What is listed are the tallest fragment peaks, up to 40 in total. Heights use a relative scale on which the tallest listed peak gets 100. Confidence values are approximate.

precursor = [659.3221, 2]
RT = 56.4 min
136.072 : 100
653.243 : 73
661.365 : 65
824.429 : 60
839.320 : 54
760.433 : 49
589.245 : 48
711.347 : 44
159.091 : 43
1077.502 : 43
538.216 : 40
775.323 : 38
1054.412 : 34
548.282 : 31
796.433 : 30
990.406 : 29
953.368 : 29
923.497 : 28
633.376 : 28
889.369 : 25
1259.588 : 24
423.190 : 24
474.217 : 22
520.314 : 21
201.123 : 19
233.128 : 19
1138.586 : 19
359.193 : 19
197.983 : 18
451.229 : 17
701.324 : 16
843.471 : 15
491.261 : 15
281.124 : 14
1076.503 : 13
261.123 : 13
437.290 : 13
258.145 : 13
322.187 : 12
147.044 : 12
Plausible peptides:
- LQEFVSYEFR	90%
Mods: none
Theoretical neutral mass: 1316.6401 Da
Mass error: -7.9 ppm
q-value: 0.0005
Order not fixed by the main ion series: L1-Q2, E3-V5, S6-Y7, F9-R10
Peaks accounted for:
451.229,y3
701.324,y5
1076.503,y8
322.187,y2

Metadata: Biological source: Schistosoma mansoni. Digestion enzyme: trypsin. The data come from Q Exactive HF.